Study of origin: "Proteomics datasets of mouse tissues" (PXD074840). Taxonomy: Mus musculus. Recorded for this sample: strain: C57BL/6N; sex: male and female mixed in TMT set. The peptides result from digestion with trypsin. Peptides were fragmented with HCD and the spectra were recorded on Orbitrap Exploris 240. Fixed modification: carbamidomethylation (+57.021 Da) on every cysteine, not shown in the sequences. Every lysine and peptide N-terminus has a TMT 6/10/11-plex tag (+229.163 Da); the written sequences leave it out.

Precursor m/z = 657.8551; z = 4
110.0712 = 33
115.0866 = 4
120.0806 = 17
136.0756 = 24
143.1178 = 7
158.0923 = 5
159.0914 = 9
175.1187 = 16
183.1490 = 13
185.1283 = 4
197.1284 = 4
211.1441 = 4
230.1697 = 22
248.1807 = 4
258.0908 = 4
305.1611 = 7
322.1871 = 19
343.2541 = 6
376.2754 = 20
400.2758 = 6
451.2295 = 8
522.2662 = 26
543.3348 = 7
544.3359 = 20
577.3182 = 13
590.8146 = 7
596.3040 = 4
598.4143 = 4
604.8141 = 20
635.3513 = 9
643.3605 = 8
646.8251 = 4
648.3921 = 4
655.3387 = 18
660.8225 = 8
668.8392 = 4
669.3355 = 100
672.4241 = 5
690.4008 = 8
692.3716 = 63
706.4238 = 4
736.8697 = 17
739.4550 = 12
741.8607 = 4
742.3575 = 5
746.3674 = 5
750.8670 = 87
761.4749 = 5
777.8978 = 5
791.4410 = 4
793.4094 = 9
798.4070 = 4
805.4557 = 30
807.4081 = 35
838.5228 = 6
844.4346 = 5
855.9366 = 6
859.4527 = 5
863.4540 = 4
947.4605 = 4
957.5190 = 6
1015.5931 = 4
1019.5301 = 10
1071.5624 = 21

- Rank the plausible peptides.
  IANDNSLNHEYLPILGLAEFR, probability 0.99

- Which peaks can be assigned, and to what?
  H immonium = 110.0712; F immonium = 120.0806; Y immonium = 136.0756; y1-NH3 = 158.0923; y1 = 175.1187; int. LP-CO = 183.1490; int. LA = 185.1283; int. LP = 211.1441; cleaved tag = 230.1697; y2-NH3 = 305.1611; y2 = 322.1871; b1 = 343.2541; y3 = 451.2295; y4 = 522.2662; b9-NH3++ = 596.3040; b9++ = 604.8141; y5 = 635.3513; b4 = 643.3605; b10-NH3++ = 660.8225; b10++ = 669.3355; y6 = 692.3716; b11-H2O++ = 741.8607; b11-NH3++ = 742.3575; b11++ = 750.8670; b12-H2O++ = 798.4070; y7 = 805.4557; b12++ = 807.4081; b6 = 844.4346; b13++ = 855.9366; b7 = 957.5190; y9 = 1015.5931; b8 = 1071.5624

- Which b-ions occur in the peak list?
  b1, b4, b6, b7, b8, b9, b10, b11, b12 and b13.